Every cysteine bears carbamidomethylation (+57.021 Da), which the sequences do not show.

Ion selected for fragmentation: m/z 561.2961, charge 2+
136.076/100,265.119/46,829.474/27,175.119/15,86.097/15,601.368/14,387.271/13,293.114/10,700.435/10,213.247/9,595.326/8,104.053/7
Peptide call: YEEVVDLVR
Match confidence: near certain, 99%
Lower-ranked matches: n/a
Chemical formula: C50H80N12O17
Intensity explained: 91%
Bond coverage: 5 of 8
Precursor neutral mass: 1120.578 Da
Order not fixed by the main ion series: Y1-E2, V5-D6, L7-V8
Explained peaks: [(175.119, "y1"), (387.271, "y3"), (601.368, "y5"), (700.435, "y6"), (829.474, "y7"), (293.114, "b2"), (265.119, "a2"), (86.097, "imm. L/I"), (136.076, "imm. Y")]

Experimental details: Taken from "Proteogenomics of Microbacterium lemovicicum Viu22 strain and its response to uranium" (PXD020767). Taxonomy: Microbacterium sp. LEw-1055. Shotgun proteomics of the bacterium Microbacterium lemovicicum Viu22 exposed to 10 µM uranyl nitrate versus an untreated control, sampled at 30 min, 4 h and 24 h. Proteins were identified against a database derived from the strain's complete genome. The sample: strain: Viu22. Digested with trypsin. Run on Q Exactive HF.